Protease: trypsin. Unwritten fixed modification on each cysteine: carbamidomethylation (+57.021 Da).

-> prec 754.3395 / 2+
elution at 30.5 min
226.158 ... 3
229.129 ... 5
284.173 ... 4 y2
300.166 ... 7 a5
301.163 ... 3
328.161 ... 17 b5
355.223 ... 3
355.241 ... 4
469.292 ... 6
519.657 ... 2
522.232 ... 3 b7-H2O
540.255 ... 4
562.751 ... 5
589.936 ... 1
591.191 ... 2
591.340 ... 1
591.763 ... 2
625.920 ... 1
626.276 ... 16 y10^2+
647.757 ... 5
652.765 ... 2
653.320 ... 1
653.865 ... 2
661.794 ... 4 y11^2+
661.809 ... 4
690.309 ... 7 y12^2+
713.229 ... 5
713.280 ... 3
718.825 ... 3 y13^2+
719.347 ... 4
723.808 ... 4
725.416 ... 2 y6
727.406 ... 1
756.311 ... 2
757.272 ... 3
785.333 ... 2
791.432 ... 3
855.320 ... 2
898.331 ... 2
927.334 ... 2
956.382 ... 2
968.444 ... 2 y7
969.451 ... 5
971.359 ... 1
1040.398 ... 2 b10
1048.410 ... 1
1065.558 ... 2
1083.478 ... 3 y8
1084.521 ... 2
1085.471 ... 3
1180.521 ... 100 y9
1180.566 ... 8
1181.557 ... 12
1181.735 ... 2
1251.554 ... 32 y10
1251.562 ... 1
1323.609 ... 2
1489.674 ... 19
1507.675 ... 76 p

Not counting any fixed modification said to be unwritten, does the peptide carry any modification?
Yes. What should be reported: phosphorylation on Y8.

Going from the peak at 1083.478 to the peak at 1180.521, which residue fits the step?
The residue matching the gap of 97.043 is proline (P), residue mass 97.053.

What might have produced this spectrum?
AGGAAPDY(ph)WALAHK, very strong, 99%

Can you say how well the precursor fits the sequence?
m/z (calc) = 754.3401; error = -0.8 ppm.

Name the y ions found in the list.
y2, y6, y7, y8, y9, y10, y11, y12 and y13.

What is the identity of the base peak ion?
That peak, m/z 1180.521, is y9: the last 9 residues (PDYWALAHK), charge 1+.